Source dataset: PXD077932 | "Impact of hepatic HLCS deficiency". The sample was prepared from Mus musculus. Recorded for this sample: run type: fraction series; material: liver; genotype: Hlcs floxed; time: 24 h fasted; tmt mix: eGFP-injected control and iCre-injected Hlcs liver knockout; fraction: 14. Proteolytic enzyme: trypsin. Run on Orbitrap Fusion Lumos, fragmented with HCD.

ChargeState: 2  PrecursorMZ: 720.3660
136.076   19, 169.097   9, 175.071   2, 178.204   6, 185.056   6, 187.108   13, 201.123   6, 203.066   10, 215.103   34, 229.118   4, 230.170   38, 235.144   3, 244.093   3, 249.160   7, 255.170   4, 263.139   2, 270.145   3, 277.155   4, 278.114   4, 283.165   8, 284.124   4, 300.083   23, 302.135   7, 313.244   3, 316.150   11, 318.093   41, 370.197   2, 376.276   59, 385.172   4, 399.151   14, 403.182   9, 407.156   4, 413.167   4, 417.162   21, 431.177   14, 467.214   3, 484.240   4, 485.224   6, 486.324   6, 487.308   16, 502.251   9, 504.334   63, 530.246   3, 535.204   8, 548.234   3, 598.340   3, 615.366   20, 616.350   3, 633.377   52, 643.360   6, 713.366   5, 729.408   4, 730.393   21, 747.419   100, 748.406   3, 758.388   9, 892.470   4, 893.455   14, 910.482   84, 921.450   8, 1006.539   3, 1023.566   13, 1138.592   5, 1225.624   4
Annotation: y1 376.28, y2 504.33, y3 633.38, y4 747.42, y5 910.48, y6 1023.57, y7 1138.59, y8 1225.62, b2 215.10, b3 302.14, b4 417.16, b5 530.25, y2-H2O 486.32, y2-NH3 487.31, y3-H2O 615.37, y3-NH3 616.35, y4-H2O 729.41, y4-NH3 730.39, y5-H2O 892.47, y5-NH3 893.46, y6-NH3 1006.54, b3-H2O 284.12, b4-H2O 399.15, a2 187.11, a5 502.25, DS-CO internal 175.07, DS-H2O internal 185.06, DL-CO internal 201.12, DS internal 203.07, DL internal 229.12, NE internal 244.09, LY-CO internal 249.16, LY internal 277.16, YN internal 278.11, DSD-H2O internal 300.08, SDL internal 316.15, DSD internal 318.09, YNE internal 407.16, DSDL internal 431.18, imm. Y 136.08, cleaved tag 230.17
Proposed sequence: VDSDLYNEQK[TMT6plex]
Match probability: 99%
Intensity explained: 87% | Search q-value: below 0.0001 | From protein: Interferon gamma inducible protein 47 (Ifi47, Q99M59) | Neutral mass: 1438.717 Da